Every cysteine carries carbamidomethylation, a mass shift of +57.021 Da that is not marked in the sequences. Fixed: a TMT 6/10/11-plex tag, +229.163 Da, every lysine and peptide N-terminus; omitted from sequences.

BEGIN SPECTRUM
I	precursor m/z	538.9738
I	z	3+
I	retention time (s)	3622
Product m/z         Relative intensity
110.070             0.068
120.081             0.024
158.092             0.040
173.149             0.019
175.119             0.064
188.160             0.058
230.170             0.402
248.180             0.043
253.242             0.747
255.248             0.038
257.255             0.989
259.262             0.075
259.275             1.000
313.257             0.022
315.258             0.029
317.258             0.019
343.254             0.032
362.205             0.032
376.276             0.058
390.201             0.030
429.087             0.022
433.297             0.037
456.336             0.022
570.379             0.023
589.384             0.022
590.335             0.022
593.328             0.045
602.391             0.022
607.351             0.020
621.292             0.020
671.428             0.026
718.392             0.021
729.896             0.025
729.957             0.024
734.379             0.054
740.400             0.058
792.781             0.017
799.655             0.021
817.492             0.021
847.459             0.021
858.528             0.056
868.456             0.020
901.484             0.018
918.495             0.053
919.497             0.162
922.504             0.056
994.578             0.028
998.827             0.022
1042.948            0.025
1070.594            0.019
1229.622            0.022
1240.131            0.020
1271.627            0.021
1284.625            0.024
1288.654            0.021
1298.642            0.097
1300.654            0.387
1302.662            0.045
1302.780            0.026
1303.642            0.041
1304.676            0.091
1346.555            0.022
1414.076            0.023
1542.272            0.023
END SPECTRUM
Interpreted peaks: 120.081 = imm F, 230.170 = cleaved tag, 362.205 = a(1)+, 376.276 = y(1)+, 390.201 = b(1)+, 433.297 = y(2)+, 593.328 = y(3)+, 740.400 = y(4)+, 868.456 = y(5)+
Peptide call: CKQFCGK (highly likely, 90%)
Modified residues: only the fixed ones
Formula: C62[13C]12H122N15[15N]3O17S2
Monoisotopic mass: 1613.8990 Da
Mass error: +0.3 ppm
Intensity explained: 12%

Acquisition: The sample was prepared from Mytilus galloprovincialis. Sample details: run type: fraction series; material: gills; mixed conditions: control, solvent control (acetone) and TDCPP 10 µg/L at 7 and 28 days; extract: high pH reversed-phase peptide fraction; fraction: fraction 7. Digestion of the proteins employed trypsin. The mass spectrometer used for acquisition was LTQ Orbitrap Elite.